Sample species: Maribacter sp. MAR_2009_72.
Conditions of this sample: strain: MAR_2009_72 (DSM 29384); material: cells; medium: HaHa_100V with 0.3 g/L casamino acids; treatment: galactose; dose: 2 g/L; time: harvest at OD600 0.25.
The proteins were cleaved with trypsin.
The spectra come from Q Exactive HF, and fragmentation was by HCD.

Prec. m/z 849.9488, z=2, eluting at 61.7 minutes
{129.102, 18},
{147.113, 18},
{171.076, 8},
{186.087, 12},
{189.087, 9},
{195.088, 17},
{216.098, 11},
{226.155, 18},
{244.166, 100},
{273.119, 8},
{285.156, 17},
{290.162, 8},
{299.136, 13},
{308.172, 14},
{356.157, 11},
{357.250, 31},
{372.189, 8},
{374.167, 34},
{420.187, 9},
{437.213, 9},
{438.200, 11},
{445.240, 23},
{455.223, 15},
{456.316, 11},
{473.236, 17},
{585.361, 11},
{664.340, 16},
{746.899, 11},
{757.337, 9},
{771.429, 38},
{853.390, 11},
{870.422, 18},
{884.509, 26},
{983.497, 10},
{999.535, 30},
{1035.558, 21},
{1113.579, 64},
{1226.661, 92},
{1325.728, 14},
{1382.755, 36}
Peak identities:
y1-H2O 129.102
y1 147.113
b2-H2O 171.076
int(QG) 186.087
b2 189.087
int(SQ) 216.098
y2-H2O 226.155
y2 244.166
int(SQG) 273.119
int(QGV) 285.156
b3-H2O 299.136
b4-H2O 356.157
y3 357.250
int(SQGV) 372.189
b4 374.167
a5 445.240
b5-H2O 455.223
y4 456.316
b5 473.236
y5 585.361
y14-H2O²⁺ 746.899
y7 771.429
y8 884.509
y9 999.535
y10 1113.579
y11 1226.661
y12 1325.728
y13 1382.755
Call: TSQGVLNDLGEEVLPK (0.99)
Mods: none
Calculated monoisotopic mass: 1697.8836 Da
Error: -0.3 ppm
Backbone bonds with an ion: 13 of 15
Neutral mass: 1697.883 Da